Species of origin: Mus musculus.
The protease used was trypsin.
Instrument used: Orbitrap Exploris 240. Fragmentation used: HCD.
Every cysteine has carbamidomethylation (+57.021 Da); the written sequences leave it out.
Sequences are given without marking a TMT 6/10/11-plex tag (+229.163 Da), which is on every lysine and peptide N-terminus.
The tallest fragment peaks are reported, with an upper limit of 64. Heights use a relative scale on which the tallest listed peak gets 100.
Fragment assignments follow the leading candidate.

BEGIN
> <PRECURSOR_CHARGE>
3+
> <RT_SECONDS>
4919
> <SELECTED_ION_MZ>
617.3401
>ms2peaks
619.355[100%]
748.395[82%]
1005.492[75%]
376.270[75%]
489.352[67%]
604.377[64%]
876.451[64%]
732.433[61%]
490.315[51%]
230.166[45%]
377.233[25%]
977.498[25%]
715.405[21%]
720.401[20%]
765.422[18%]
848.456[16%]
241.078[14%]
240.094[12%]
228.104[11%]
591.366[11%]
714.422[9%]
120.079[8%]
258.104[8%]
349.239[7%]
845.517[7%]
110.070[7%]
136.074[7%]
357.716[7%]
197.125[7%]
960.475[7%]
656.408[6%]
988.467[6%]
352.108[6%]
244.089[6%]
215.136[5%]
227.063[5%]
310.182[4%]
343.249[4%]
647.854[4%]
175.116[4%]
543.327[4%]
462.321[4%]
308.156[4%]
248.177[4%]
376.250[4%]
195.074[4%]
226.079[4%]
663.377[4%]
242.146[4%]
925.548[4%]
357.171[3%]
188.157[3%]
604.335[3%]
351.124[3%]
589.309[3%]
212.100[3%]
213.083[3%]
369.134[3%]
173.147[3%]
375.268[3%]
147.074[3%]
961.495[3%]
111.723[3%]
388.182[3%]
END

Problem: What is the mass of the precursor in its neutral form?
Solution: In daltons, 1848.998, from (m/z − 1.00728) × 3.

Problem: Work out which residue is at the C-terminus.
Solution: Lysine [K].

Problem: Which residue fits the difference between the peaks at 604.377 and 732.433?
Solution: Observed difference: 128.056. Matching residue: glutamine (Q). Residue mass: 128.059.

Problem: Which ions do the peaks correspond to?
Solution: y1 (376.270), y2 (489.352), y3 (604.377), y4 (732.433), y5 (845.517), b1 (377.233), b2 (490.315), b3 (619.355), b4 (748.395), b5 (876.451), b6 (1005.492), y4-H2O (714.422), y4-NH3 (715.405), y4-H2O 2+ (357.716), b6-NH3 (988.467), a1 (349.239), a2 (462.321), a3 (591.366), a4 (720.401), a5 (848.456), a6 (977.498), int. EQ-H2O (240.094), int. IQ (242.146), int. QD (244.089), int. EQ (258.104), int. IQD (357.171), Imm-F (120.079), intact tag (230.166)

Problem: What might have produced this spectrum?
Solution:
1. FLEEQEIQDLK (99%)

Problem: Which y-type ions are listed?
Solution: y1, y2, y3, y4 and y5.

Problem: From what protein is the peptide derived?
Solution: 6-phosphofructo-2-kinase/fructose-2,6-bisphosphatase 2 (Pfkfb2, P70265), residues 291 to 301; it is shared, with other genes numbering 1.